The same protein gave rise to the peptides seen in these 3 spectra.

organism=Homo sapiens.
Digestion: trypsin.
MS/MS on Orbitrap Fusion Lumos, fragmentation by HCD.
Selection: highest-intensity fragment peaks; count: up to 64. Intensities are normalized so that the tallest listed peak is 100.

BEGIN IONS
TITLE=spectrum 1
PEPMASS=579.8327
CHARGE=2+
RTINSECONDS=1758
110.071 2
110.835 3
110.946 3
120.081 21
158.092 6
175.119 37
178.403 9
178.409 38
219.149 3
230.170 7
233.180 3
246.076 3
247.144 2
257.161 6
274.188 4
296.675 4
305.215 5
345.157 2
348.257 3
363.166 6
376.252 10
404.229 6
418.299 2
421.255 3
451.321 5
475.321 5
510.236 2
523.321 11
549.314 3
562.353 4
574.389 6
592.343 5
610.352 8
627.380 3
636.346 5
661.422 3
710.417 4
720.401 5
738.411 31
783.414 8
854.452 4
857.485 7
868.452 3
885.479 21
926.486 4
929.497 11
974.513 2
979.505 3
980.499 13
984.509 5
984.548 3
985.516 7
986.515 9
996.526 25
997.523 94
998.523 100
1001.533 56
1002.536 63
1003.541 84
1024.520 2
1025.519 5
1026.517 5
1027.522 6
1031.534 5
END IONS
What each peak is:
175.119: y1
738.411: b4
120.081: imm. F
885.479: b5
523.321: b2
376.252: b1
610.352: b3
783.414: y6
857.485: a5
363.166: int FSQ
257.161: y2-NH3
404.229: y3-NH3
158.092: y1-NH3
636.346: y5
720.401: b4-H2O
592.343: b3-H2O
305.215: intact tag
710.417: a4
274.188: y2
421.255: y3
984.548: b6
348.257: a1
549.314: y4
868.452: b5-NH3
510.236: int FSQF
345.157: int FSQ-H2O
Peptide call: (tmtpro)-AFSQFVR (0.99)

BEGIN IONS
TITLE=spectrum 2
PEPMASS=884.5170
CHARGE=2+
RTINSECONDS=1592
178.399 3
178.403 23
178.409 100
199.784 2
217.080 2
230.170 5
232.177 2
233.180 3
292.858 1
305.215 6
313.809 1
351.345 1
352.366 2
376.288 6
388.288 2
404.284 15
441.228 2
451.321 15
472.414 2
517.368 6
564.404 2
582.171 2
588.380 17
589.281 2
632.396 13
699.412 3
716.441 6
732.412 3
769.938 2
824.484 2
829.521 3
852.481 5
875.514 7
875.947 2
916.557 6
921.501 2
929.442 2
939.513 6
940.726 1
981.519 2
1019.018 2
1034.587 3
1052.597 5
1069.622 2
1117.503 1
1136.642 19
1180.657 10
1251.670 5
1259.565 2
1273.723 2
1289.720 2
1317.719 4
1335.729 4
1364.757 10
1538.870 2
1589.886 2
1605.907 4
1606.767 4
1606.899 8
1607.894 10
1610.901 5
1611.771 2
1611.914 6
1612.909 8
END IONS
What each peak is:
1136.642: y7
588.380: y2
404.284: b1
451.321: y1
632.396: b3
1180.657: b8
1364.757: y9
875.514: p-H2O++
939.513: b6
305.215: intact tag
916.557: y5
376.288: a1
716.441: y3
517.368: b2
852.481: b5
1052.597: b7
1251.670: y8
1317.719: b9
829.521: y4
699.412: y3-NH3
1034.587: b7-H2O
1289.720: a9
824.484: a5
921.501: b6-H2O
Peptide call: (tmtpro)-VLN(deam)GYSLQHK(tmtpro) (0.99)

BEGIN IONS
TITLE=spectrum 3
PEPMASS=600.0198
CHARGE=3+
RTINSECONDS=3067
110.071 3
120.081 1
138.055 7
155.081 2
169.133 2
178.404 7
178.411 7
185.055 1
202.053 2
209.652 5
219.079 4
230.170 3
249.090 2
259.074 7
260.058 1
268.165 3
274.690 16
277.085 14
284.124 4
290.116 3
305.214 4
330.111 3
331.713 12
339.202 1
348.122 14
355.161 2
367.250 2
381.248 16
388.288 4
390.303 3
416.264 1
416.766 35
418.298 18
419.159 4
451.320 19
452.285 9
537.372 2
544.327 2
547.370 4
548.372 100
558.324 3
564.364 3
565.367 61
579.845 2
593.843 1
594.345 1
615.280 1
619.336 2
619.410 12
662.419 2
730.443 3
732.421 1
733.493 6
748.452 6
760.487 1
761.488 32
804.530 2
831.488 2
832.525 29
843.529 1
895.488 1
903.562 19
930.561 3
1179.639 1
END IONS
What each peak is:
548.372: y2
565.367: b2
761.488: b4
832.525: b5
903.562: b6
451.320: y1
418.298: b1
274.690: y2++
277.085: int M(ox)E
348.122: int AM(ox)E
619.410: y3
259.074: int M(ox)E-H2O
748.452: y4
733.493: a4
305.214: intact tag
219.079: int AM(ox)
419.159: int AAM(ox)E
268.165: int PVA
730.443: y4-H2O
290.116: int AAM(ox)
390.303: a1
330.111: int AM(ox)E-H2O
662.419: b3
537.372: a2
249.090: int M(ox)E-CO
804.530: a5
831.488: y5-CH4SO
615.280: int PVAAM(ox)E
594.345: p-NH3+++
1179.639: b8
120.081: imm. F
339.202: int PVAA
895.488: y5
Peptide call: (tmtpro)-LFPVAAM(ox)EAPK(tmtpro) (0.99)

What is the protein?
Chromodomain-helicase-DNA-binding protein 4 (CHD4, Q14839).